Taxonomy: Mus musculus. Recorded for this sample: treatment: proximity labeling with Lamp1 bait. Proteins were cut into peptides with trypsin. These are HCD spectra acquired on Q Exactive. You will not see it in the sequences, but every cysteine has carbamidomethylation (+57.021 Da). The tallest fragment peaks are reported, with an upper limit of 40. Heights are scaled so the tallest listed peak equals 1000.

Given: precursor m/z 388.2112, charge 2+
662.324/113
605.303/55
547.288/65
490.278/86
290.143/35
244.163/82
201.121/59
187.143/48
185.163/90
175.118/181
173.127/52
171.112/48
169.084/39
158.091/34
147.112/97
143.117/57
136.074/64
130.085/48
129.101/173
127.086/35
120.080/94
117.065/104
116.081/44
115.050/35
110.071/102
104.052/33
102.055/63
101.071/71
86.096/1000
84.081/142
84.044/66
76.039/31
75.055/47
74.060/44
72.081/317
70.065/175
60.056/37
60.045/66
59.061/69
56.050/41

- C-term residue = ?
  R (arginine).

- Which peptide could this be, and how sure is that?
  LGDAMLR
Confidence: high
Other possibilities: n/a

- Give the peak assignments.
  86.096 -> imm. L/I; 104.052 -> imm. M; 143.117 -> a2; 158.091 -> y1-NH3; 171.112 -> b2; 175.118 -> y1; 490.278 -> y4; 605.303 -> y5; 662.324 -> y6

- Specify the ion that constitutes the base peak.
  The annotation at m/z 86.096 is imm. L/I, which stands for the immonium ion of leucine or isoleucine.

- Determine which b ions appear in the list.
  b2.

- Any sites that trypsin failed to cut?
  None present.

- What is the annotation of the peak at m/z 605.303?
  The peak at m/z 605.303 is assigned to y5, which represents the last 5 residues (DAMLR), charge 1+.